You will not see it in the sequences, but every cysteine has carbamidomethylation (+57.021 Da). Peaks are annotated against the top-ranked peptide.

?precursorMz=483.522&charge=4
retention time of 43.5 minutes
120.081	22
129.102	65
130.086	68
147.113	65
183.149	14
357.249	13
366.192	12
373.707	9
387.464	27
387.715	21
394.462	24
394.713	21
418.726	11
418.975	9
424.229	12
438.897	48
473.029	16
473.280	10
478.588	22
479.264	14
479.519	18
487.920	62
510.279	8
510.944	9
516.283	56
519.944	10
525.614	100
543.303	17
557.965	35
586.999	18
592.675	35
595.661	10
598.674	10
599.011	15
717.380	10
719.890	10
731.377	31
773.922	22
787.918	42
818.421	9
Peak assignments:
b15^3	525.61
y1-17	130.09
y1-18	129.10
y1	147.11
b14^3	487.92
b13^3	438.90
b15^2	787.92
b16^3	557.97
b14^2	731.38
F immonium	120.08
precursor-17^4+i	479.52
y17^3+i	599.01
precursor-17^4	479.26
y3	357.25
b9^2	424.23
b17^3	595.66
y17^3	598.67
b8^2	373.71
Match: HGRPGIGATHSSRFIPLK
ID confidence: 0.90
Also possible: none
Formula: C86H139N29O22
Calculated mass: 1930.0649 Da
Backbone bonds with an ion: 8 of 17
From protein: 40S ribosomal protein S15 (LOC113503424, A0A7E5WKH2)
Position in protein: 130-147
Species: Trichoplusia ni
Precursor neutral mass: 1930.059 Da
Stretches of unproven order: G2-A8, H10-R13

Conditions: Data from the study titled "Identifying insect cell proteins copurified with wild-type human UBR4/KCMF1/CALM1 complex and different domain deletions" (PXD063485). The sample derives from Trichoplusia ni. Recorded for this sample: strain: High Five cells; material: purified recombinant human UBR4/KCMF1/CALM1 complex with copurified insect proteins; extract: HisTrap affinity and size-exclusion purification. Digestion enzyme: trypsin. Fragment spectra were generated by HCD and measured on Orbitrap Exploris 480.